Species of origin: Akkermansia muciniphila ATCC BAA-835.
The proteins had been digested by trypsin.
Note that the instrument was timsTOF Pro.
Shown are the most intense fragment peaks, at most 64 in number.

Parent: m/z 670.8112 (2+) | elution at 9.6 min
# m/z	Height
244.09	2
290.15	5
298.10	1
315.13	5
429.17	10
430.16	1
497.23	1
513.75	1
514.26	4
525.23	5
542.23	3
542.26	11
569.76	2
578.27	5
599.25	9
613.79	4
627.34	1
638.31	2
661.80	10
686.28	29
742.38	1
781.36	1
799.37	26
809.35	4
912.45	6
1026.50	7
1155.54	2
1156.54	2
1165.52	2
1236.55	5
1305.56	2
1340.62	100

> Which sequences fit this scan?
NAENIISGHDDR
Assignment confidence: 99%

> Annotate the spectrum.
1340.62 prec; 686.28 y6; 799.37 y7; 542.26 b5; 429.17 b4; 599.25 y5; 1026.50 y9; 912.45 y8; 525.23 b5-NH3; 578.27 y10 2+; 290.15 y2; 315.13 b3; 613.79 y11 2+; 514.26 a5; 542.23 y4; 244.09 int(EN); 638.31 b6-NH3; 569.76 y10-NH3 2+; 1156.54 y10 13C; 1155.54 y10; 781.36 y7-H2O; 742.38 b7; 513.75 y9 2+; 298.10 b3-NH3

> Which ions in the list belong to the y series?
y2, y4, y5, y6, y7, y8, y9, y10 and y11.

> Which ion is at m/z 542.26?
The peak at m/z 542.26 is b5: the first 5 residues (NAENI), charge 1+.

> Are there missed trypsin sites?
None present.

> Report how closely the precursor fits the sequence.
Compared with the calculated m/z (670.8131), the error amounts to -2.8 ppm.